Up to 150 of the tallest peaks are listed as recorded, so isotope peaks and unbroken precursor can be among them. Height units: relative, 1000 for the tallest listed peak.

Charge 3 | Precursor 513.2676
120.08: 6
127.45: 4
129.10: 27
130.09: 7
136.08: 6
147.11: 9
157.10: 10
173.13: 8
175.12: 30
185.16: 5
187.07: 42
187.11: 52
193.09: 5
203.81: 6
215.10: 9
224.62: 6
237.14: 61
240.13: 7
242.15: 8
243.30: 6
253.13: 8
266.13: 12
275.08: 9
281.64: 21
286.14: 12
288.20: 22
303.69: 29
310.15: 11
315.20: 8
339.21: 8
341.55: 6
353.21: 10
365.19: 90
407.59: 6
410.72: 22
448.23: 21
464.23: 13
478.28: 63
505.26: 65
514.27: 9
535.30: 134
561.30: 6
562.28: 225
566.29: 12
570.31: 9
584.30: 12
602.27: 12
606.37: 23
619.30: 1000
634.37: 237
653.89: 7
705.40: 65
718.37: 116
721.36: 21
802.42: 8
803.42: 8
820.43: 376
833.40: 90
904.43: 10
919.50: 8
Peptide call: VHQLGVADVGGGC[Carbamidomethyl]LR
Estimated probability: 99%
Also possible: none
Modifications: carbamidomethylation on C13
Chemical formula: C64H108N22O20S
Calculated mass: 1536.7831 Da
Error: -1.4 ppm
Backbone bonds with an ion: 13 of 14
Protein match: GCS light chain (LOC113494198, A0A7E5VIQ1)
Protein positions: 221-235
Protein's organism: Trichoplusia ni
Stretches of unproven order: V1-H2
Peak annotations: internal-GV-CO at 129.10, internal-GV at 157.10, y1 at 175.12, internal-AD at 187.07, internal-DV-CO at 187.11, internal-DV at 215.10, y3²⁺ at 224.62, b2 at 237.14, internal-QL at 242.15, y4²⁺ at 253.13, internal-HQ at 266.13, internal-GGC[Carbamidomethyl] at 275.08, y5²⁺ at 281.64, internal-VAD at 286.14, y2 at 288.20, y6²⁺ at 310.15, b3 at 365.19, b8²⁺ at 410.72, y3 at 448.23, b4 at 478.28, y4 at 505.26, b5 at 535.30, y5 at 562.28, y6-NH3 at 602.27, y6 at 619.30, b6 at 634.37, b7 at 705.40, y7 at 718.37, b8-H2O at 802.42, b8 at 820.43, y8 at 833.40, y9 at 904.43, b9 at 919.50

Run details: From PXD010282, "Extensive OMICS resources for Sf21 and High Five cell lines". Organisms in this study: Spodoptera frugiperda and Trichoplusia ni. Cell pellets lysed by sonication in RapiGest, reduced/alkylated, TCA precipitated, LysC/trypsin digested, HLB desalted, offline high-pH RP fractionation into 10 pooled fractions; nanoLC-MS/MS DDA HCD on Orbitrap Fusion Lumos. The sample: strain: High Five; material: cells; extract: tryptic peptides, high pH reversed-phase prefractionated; method: MaxQuant Andromeda peak list, HCD FTMS. Protein cleavage by trypsin. The peak lists were processed by MaxQuant, which moves fragments of known charge to their 1+ m/z.